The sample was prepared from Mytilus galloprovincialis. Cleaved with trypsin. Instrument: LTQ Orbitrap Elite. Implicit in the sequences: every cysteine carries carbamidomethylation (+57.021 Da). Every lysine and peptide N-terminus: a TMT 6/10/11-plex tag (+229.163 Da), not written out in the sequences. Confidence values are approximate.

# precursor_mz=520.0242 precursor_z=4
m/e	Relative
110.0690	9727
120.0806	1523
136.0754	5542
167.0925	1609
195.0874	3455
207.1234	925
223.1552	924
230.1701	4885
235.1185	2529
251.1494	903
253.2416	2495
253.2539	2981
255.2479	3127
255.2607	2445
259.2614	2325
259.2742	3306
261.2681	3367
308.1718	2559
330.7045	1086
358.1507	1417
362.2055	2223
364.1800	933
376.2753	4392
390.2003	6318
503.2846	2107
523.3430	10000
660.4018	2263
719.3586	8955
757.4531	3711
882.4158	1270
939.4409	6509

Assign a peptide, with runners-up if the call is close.
CITDYGHLMPHFK
Confidence in the match: 0.99
Not ruled out: none close

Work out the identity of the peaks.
[(110.0690, "Imm-H"), (120.0806, "Imm-F"), (136.0754, "Imm-Y"), (167.0925, "GH-CO internal"), (195.0874, "GH internal"), (207.1234, "PH-CO internal"), (223.1552, "HL-CO internal"), (230.1701, "intact tag"), (235.1185, "PH internal"), (251.1494, "HL internal"), (308.1718, "GHL internal"), (330.7045, "y3++"), (358.1507, "YGH internal"), (362.2055, "a1"), (376.2753, "y1"), (390.2003, "b1"), (503.2846, "b2"), (523.3430, "y2"), (660.4018, "y3"), (719.3586, "b4"), (757.4531, "y4"), (882.4158, "b5"), (939.4409, "b6")]

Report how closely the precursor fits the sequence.
The computed m/z is 520.0245; the error is therefore -0.7 ppm.

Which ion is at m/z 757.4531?
mz=757.4531; ion=y4; description=the last 4 residues (PHFK), charge 1+